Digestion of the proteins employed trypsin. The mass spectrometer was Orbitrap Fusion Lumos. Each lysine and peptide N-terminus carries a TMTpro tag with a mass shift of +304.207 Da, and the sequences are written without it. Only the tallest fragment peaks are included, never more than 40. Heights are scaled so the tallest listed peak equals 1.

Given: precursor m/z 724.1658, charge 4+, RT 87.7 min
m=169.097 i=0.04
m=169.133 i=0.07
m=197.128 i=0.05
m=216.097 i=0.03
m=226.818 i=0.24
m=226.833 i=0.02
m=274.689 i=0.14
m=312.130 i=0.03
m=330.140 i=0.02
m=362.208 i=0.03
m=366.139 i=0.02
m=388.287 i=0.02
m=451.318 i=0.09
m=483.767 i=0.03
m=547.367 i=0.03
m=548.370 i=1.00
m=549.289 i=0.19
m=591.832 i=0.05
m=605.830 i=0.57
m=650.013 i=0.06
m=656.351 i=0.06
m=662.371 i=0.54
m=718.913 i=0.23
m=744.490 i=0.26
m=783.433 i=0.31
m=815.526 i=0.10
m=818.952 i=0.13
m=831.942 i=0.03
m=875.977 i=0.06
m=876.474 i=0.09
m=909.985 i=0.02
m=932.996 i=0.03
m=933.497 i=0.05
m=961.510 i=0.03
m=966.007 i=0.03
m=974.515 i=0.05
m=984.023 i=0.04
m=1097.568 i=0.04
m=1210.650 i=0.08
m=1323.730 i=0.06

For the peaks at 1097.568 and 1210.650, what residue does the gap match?
It works out to 113.082, which fits leucine or isoleucine (L/I) (residue mass 113.084).

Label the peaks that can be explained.
y1 +K 451.32, y2 +P 548.37, y2^2 274.69, y4 +PV 744.49, y5 +A 815.53, b3^2 +RFD 362.21, b6^2 +TAA 483.77, b7 +M 1097.57, b7^2 549.29, b8 +L 1210.65, b8^2 605.83, b9 +I 1323.73, b9^2 662.37, b10^2 +L 718.91, b11^2 +E 783.43, b12^2 +A 818.95, b13^2 +N 875.98, b14^2 +N 933.00, b15-H2O^2 974.52, int(AP) 169.10, int(PV-CO) 169.13, int(PV) 197.13, int(NT) 216.10, int(NNT-H2O) 312.13, int(NNT) 330.14, b13^2+i 876.47, b14^2+i 933.50

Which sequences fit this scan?
RFDTAAMLILEANNTIAPVPK, probability 99%

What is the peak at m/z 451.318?
The annotation at m/z 451.318 is y1, which stands for the last residue (K), charge 1+.

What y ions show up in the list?
y1, y2, y4 and y5.

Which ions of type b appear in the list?
b3, b6, b7, b8, b9, b10, b11, b12, b13 and b14.